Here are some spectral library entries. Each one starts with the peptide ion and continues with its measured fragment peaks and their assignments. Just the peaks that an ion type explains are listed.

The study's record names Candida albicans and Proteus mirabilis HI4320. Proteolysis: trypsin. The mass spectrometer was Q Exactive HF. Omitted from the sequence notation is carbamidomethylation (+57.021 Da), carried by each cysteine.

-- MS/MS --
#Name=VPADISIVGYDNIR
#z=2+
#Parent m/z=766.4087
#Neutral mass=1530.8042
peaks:
(1036.539 482) (y9),
(949.503 164) (y8),
(836.414 394) (y7),
(737.362 444) (y6),
(402.244 432) (y3),
(383.189 195) (b4),
(284.125 999) (internal-PAD),
(175.119 290) (y1),
(169.133 283) (a2),
(169.097 308) (internal-PA)
Match probability: 0.99

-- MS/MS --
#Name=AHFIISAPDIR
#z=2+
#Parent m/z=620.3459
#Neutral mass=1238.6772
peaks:
(1031.588 301) (y9),
(884.519 256) (y8),
(771.435 292) (y7),
(658.351 161) (y6),
(483.255 186) (y4-NH3),
(356.171 710) (b3),
(338.161 112) (b3-H2O),
(326.171 75) (internal-PDI),
(288.203 991) (y2),
(285.135 157) (internal-HF),
(261.159 84) (internal-FI),
(213.087 105) (internal-PD),
(209.104 999) (b2),
(181.109 259) (a2),
(175.120 261) (y1),
(120.081 811) (imm F)
Match probability: 0.99